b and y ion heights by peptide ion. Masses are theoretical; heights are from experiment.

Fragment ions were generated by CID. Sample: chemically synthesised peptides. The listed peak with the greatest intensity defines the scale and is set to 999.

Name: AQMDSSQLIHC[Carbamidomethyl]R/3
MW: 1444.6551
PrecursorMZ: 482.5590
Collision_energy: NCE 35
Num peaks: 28
168.078 1 y2++
175.119 3 y1
200.103 123 b2
236.608 2 y3++
293.150 6 y4++
331.143 22 b3
335.150 10 y2
413.721 5 y6++
446.170 16 b4
457.237 21 y7++
472.209 34 y3
500.753 41 y8++
533.202 2 b5
556.264 2 b10++
558.267 236 y9++
585.293 48 y4
620.234 2 b6
623.787 999 y10++
636.279 2 b11++
687.816 10 y11++
698.377 4 y5
748.293 11 b7
826.435 2 y6
861.377 3 b8
913.467 3 y7
974.461 1 b9
1000.499 1 y8
1115.526 1 y9

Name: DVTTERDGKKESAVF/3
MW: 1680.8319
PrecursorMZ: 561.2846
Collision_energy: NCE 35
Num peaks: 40
166.086 36 y1
215.103 45 b2
265.155 17 y2
316.150 11 b3
336.192 1 y3
340.684 2 y6++
351.674 2 b6++
404.732 1 y7++
409.188 1 b7++
417.198 2 b4
423.224 5 y4
433.243 138 y8++
437.699 2 b8++
501.746 4 b9++
546.241 26 b5
552.266 36 y5
565.794 2 b10++
568.807 21 y10++
630.315 9 b11++
633.328 22 y11++
673.831 6 b12++
680.361 15 y6
683.852 94 y12++
702.342 25 b6
709.350 123 b13++
734.376 596 y13++
758.884 999 b14++
783.910 1 y14++
808.456 2 y7
817.369 117 b7
865.478 4 y8
874.390 4 b8
980.505 2 y9
1002.485 10 b9
1130.580 1 b10
1136.606 1 y10
1259.623 1 b11
1265.648 1 y11
1346.655 1 b12
1417.692 1 b13

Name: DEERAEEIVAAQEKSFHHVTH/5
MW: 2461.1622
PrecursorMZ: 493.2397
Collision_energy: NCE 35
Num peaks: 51
156.077 125 y1
245.077 819 b2
247.130 286 y4++
257.124 150 y2
265.614 63 b4++
288.809 3 y7+++
301.132 75 b5++
315.659 79 y5++
331.507 18 y8+++
356.193 320 y3
365.654 686 b6++
374.119 871 b3
389.193 17 y6++
417.207 211 y10+++
430.175 810 b7++
432.709 124 y7++
493.252 3 y4
496.757 35 y8++
530.221 110 b4
533.593 33 b14+++
561.278 100 y9++
562.604 85 b15+++
571.770 57 b10++
601.258 202 b5
607.288 24 b11++
625.307 104 y10++
630.311 62 y5
644.990 183 y17+++
657.313 122 b17+++
660.826 892 y11++
671.318 12 b12++
696.344 999 y12++
703.000 10 b18+++
730.300 351 b6
745.879 234 y13++
777.379 14 y6
783.052 9 y20+++
802.421 20 y14++
843.402 40 b15++
859.343 889 b7
864.411 37 y7
866.942 20 y15++
916.937 26 b16++
931.463 3 y16++
972.427 235 b8
992.506 12 y8
1071.495 3 b9
1103.530 3 b19++
1121.549 5 y9
1142.532 3 b10
1213.570 2 b11

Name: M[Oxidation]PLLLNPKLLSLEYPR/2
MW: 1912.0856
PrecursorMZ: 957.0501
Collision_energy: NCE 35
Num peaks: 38
272.172 13 y2
358.180 94 b3
435.235 194 y3
462.273 10 b8++
471.264 146 b4
559.832 15 y9++
564.278 69 y4
575.357 17 b10++
584.348 148 b5
608.358 38 y10++
665.380 90 y11++
675.415 21 b12++
677.362 85 y5
698.391 173 b6
721.922 46 y12++
764.394 233 y6
778.464 224 y13++
821.468 120 b14++
835.006 296 y14++
869.994 35 b15++
877.478 217 y7
883.532 146 y15++
923.538 177 b8
990.562 165 y8
1036.622 66 b9
1118.657 53 y9
1149.706 105 b10
1215.710 999 y10
1236.738 14 b11
1329.753 561 y11
1349.823 19 b12
1442.837 393 y12
1478.865 123 b13
1555.921 153 y13
1641.928 53 b14
1669.005 33 y14
1738.981 20 b15
1766.057 4 y15

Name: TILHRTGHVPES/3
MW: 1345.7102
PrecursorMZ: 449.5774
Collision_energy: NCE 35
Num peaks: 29
215.139 108 b2
233.145 2 b4++
235.092 7 y2
284.640 1 y5++
311.195 6 b5++
328.223 10 b3
332.145 210 y3
361.719 3 b6++
363.674 1 y7++
390.230 7 b7++
431.214 31 y4
441.725 33 y8++
458.759 91 b8++
465.282 8 b4
508.293 574 b9++
510.254 95 y9++
556.820 41 b10++
566.797 999 y10++
621.341 724 b11++
621.383 724 b5
623.339 28 y11++
625.294 2 y6
722.431 1 b6
726.342 5 y7
779.452 4 b7
882.443 5 y8
916.511 5 b8
1015.580 9 b9
1019.502 1 y9

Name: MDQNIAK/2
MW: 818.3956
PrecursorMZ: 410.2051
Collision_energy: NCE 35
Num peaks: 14
147.113 160 y1
218.150 158 y2
223.142 28 y4++
247.075 344 b2
287.171 82 y5++
331.234 237 y3
344.685 56 y6++
375.133 122 b3
445.277 230 y4
489.176 192 b4
573.336 750 y5
602.260 107 b5
673.297 124 b6
688.362 999 y6

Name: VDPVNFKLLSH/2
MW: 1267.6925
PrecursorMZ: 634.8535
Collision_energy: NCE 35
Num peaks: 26
215.103 4 b2
243.109 19 y2
299.190 1 y5++
312.155 11 b3
356.193 10 y3
372.724 1 y6++
411.224 7 b4
429.745 24 y7++
457.261 1 b8++
469.277 18 y4
479.279 9 y8++
525.267 7 b5
527.806 999 y9++
557.319 1 b10++
585.319 54 y10++
597.372 24 y5
672.335 14 b6
744.440 30 y6
800.430 3 b7
858.483 91 y7
913.514 9 b8
957.552 12 y8
1026.598 26 b9
1054.604 30 y9
1113.630 25 b10
1169.631 1 y10